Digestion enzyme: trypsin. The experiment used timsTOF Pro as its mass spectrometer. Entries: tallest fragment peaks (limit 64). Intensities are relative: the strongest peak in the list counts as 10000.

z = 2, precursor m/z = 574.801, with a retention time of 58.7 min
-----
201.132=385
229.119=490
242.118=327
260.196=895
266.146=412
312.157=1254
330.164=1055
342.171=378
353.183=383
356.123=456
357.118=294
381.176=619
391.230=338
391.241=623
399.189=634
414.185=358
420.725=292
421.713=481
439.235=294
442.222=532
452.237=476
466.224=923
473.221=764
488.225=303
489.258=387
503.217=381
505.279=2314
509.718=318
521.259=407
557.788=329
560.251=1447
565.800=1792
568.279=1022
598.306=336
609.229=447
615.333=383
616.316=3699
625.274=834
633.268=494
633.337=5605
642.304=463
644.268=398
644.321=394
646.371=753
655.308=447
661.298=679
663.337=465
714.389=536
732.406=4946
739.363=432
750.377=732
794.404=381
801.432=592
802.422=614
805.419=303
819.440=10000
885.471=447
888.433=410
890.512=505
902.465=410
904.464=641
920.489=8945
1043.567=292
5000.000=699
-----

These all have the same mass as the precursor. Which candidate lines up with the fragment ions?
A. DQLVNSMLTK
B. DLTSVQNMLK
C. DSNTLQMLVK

Answer: B
The b and y ions that match come to 0 for A, 10 for B and 0 for C.

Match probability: 0.99
Ion assignments: 229.119 b2, 260.196 y2, 312.157 b3-H2O, 330.164 b3, 391.241 y3, 399.189 b4-H2O, 452.237 y8-NH3²⁺, 473.221 internal-VQNM, 505.279 y4, 565.800 p-H2O²⁺, 616.316 y5-NH3, 633.337 y5, 644.321 b6, 732.406 y6, 801.432 y7-H2O, 802.422 y7-NH3, 819.440 y7, 902.465 y8-H2O, 920.489 y8